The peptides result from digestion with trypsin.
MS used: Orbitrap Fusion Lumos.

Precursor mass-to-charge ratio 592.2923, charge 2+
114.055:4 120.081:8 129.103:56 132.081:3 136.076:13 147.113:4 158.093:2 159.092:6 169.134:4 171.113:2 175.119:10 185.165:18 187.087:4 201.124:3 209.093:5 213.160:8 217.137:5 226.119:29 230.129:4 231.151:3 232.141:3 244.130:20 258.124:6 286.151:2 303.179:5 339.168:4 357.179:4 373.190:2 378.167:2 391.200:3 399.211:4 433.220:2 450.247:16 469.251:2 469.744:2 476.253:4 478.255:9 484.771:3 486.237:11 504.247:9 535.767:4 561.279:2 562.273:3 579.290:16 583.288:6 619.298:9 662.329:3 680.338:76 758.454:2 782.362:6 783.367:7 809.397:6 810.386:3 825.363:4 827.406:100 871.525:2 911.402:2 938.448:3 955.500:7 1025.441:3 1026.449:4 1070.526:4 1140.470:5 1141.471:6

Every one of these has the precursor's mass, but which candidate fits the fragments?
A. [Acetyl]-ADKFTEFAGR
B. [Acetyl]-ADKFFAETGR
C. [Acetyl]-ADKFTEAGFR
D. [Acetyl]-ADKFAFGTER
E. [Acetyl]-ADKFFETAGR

[Acetyl]-ADKFTEFAGR, option A.

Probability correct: 99%
Peak identities: y1 at 175.12, y2 at 232.14, y3 at 303.18, y4 at 450.25, y5 at 579.29, y6 at 680.34, y7 at 827.41, y8 at 955.50, y8 2+ at 478.26, y9 at 1070.53, y9 2+ at 535.77, b1 at 114.06, b3 at 357.18, b4 at 504.25, y1-NH3 at 158.09, y3-NH3 at 286.15, y4-NH3 at 433.22, y5-H2O at 561.28, y6-H2O at 662.33, y7-H2O at 809.40, y7-NH3 at 810.39, y8-H2O 2+ at 469.25, y8-NH3 2+ at 469.74, b3-H2O at 339.17, b4-H2O at 486.24, a4 at 476.25, parent-H2O 2+ at 583.29, internal-DK at 244.13, internal-FTE at 378.17, internal-DKF at 391.20, immonium F at 120.08